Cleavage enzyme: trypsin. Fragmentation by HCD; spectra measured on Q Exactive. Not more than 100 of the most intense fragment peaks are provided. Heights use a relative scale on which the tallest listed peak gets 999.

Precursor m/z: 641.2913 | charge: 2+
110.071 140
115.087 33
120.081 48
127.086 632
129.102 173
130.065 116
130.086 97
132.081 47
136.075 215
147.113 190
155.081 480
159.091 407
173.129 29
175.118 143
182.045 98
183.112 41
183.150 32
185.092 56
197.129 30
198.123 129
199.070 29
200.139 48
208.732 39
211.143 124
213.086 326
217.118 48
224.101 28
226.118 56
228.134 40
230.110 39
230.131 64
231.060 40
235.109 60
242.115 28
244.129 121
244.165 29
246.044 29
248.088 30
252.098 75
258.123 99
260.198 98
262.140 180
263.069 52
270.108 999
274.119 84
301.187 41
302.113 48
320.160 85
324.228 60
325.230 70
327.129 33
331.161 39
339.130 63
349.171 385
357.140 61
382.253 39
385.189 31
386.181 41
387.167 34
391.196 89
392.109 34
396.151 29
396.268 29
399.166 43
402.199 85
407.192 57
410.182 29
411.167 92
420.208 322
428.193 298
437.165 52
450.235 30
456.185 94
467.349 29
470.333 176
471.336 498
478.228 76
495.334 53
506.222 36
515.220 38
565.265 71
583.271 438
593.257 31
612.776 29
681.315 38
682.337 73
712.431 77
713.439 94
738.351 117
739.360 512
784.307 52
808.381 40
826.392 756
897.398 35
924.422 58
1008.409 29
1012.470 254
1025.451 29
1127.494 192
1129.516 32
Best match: GPDWSGVYASDK - 0.99
Modifications: none; Explained intensity: 67%; Bonds covered: 11 of 11; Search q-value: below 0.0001
Fragment annotation:
147.113  y1 +K
262.140  y2 +D
349.171  y3 +S
420.208  y4 +A
583.271  y5 +Y
682.337  y6 +V
739.360  y7 +G
826.392  y8 +S
1012.470  y9 +W
1127.494  y10 +D
612.776  y11(2+) +P
155.081  b2 +GP
270.108  b3 +D
456.185  b4 +W
129.102  y1-18
130.086  y1-17
244.129  y2-18
331.161  y3-18
402.199  y4-18
565.265  y5-18
808.381  y8-18
252.098  b3-18
127.086  a2
242.115  a3
428.193  a4
185.092  int. PD-28
213.086  int. PD
235.109  int. YA
274.119  int. WS
302.113  int. DW
320.160  int. GVY
391.196  int. GVYA
399.166  int. PDW
407.192  int. SGVY
437.165  int. YASD
136.075  immonium Y
159.091  immonium W